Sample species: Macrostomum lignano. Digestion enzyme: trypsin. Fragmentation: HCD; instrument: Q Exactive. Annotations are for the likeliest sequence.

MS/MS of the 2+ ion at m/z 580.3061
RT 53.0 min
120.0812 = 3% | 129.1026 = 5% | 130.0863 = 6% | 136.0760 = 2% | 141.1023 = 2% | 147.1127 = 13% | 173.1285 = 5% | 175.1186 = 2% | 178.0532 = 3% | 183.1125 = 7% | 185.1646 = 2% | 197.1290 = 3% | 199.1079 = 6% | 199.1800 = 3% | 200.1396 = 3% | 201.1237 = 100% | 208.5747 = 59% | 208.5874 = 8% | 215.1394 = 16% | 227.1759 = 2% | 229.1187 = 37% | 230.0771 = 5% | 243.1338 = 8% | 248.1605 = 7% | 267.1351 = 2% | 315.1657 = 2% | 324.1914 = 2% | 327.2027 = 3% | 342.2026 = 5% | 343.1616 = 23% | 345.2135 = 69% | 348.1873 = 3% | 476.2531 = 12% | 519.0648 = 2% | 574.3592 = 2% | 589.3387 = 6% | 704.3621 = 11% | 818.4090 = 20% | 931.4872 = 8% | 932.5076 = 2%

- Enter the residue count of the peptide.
  Its length is 10 residues.

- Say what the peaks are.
  y1 +K (147.1127), y2 +T (248.1605), y3 +P (345.2135), y4 +M (476.2531), y5 +L (589.3387), y6 +D (704.3621), y7 +N (818.4090), y8 +L (931.4872), b2 +DL (229.1187), b3 +L (342.2026), y1-H2O (129.1026), y1-NH3 (130.0863), y3-H2O (327.2027), b3-H2O (324.1914), a2 (201.1237), PT internal (199.1079), LL-CO internal (199.1800), LL internal (227.1759), ND internal (230.0771), LND internal (343.1616)

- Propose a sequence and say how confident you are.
  DLLNDLMPTK
Conf.: 0.99

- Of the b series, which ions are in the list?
  b2 and b3.

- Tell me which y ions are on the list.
  y1, y2, y3, y4, y5, y6, y7 and y8.

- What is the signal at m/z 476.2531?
  Assignment for m/z 476.2531: y4, i.e. the last 4 residues (MPTK), charge 1+.